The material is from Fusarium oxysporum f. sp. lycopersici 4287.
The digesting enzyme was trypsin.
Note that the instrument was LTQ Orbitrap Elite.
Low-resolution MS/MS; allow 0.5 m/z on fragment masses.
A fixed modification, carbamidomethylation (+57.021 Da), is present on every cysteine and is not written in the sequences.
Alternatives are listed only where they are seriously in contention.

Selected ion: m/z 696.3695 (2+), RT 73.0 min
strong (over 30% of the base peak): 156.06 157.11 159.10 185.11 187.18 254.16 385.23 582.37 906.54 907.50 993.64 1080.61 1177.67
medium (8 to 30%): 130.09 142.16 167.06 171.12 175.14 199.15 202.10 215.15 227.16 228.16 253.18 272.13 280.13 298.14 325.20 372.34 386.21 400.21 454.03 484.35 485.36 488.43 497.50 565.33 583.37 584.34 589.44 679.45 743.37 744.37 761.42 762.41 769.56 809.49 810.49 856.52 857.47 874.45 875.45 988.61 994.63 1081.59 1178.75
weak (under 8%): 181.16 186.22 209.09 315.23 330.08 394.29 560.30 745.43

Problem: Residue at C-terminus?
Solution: R (arginine).

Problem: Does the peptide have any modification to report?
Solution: No, none to report.

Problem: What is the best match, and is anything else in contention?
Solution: ITPSSPLNPFYR - 99%

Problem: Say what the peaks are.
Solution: 175.14: y1+; 187.18: a2+; 215.15: b2+; 454.03: y7++; 485.36: y3+; 497.50: y8++; 565.33: b6-H2O+ or y4-NH3+; 582.37: y4+; 589.44: y10++; 679.45: y5-NH3+ or b7-NH3+; 809.49: y6+; 906.54: y7+; 993.64: y8+; 994.63: y8+ isotope; 1080.61: y9+; 1081.59: y9+ isotope; 1177.67: y10+; 1178.75: y10+ isotope

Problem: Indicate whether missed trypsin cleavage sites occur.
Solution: No site was missed.

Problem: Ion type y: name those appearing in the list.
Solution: y1, y3, y4, y6, y7, y8, y9 and y10.

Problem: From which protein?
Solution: Tyrosinase copper-binding domain-containing protein (FOXG_06218, A0A0J9UYA5), residues 339 to 350.